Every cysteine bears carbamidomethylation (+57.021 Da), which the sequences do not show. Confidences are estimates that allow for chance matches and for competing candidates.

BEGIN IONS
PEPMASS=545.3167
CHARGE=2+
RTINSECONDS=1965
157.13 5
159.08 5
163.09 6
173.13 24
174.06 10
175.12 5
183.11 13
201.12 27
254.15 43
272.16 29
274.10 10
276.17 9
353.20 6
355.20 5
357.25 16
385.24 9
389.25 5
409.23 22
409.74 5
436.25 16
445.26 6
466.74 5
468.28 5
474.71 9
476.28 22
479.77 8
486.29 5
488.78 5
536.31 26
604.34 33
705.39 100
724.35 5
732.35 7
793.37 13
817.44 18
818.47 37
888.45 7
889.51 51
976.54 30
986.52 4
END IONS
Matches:
- LSALTQSLTR | secure, 99%
PTMs: none; Molecular formula: C46H84N14O16; Error: -0.1 ppm; Explained intensity: 81%; Observed mass: 1088.619 Da; Stretches of unproven order: none
Ions assigned: {"159.08": "int SA", "173.13": "a(2)", "175.12": "y(1)", "183.11": "b(2)-H2O", "201.12": "b(2)", "254.15": "b(3)-H2O", "272.16": "b(3)", "276.17": "y(2)", "353.20": "y(6)++", "357.25": "a(4)", "385.24": "b(4)", "389.25": "y(3)", "409.74": "y(7)++", "436.25": "y(8)-H2O++", "445.26": "y(8)++", "468.28": "b(5)-H2O", "476.28": "y(4)", "479.77": "y(9)-H2O++", "486.29": "b(5)", "488.78": "y(9)++", "536.31": "precursor-H2O++", "604.34": "y(5)", "705.39": "y(6)", "818.47": "y(7)", "889.51": "y(8)", "976.54": "y(9)"}

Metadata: Sample details: run type: standard. Note that fragmentation was by HCD. No biological sample was used; the peptides were synthesised.